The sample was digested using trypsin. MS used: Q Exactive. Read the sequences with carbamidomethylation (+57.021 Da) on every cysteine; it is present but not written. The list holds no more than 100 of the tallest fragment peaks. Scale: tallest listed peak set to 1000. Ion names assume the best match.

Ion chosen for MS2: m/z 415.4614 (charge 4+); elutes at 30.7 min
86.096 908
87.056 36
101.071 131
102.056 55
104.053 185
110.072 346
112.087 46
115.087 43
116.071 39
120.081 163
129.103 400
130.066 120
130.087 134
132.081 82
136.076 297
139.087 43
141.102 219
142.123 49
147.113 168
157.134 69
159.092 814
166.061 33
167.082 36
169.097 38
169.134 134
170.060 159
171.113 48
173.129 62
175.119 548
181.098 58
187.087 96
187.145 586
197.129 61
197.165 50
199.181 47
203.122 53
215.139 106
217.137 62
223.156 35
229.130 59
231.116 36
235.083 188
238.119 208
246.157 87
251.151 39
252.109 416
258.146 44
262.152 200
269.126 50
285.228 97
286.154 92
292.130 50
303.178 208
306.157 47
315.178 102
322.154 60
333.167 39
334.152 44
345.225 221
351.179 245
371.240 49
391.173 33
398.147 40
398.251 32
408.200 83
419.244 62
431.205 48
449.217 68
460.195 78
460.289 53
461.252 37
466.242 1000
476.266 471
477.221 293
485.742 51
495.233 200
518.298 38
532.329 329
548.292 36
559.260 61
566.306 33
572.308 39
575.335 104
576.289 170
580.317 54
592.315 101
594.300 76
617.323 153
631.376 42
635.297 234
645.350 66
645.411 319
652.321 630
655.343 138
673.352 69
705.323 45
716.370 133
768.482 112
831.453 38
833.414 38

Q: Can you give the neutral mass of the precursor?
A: (m/z − 1.00728) × 4 = 1657.816 Da.

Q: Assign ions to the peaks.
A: [(147.113, "y1 +K"), (461.252, "y3 +WQ"), (576.289, "y4 +D"), (705.323, "y5 +E"), (833.414, "y6 +K"), (485.742, "y7++ +H"), (215.139, "b2 +TI"), (129.103, "y1-H2O"), (130.087, "y1-NH3"), (258.146, "y2-NH3"), (559.260, "y4-NH3"), (408.200, "y6-H2O++"), (477.221, "y7-NH3++"), (197.129, "b2-H2O"), (187.145, "a2"), (86.096, "immonium L/I"), (101.071, "immonium Q"), (102.056, "immonium E"), (104.053, "immonium M"), (110.072, "immonium H"), (159.092, "immonium W")]

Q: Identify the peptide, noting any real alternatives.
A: TIIMTEHKEDWQK
P(correct): 99%
Further peaks fit a co-eluting peptide: NHVGSVWYQR (3+, m/z 415.88): y1 175.119, b2 252.109, y2 303.178, b3 351.179, y3 466.242, b5 495.233, b6 594.300, y4 652.321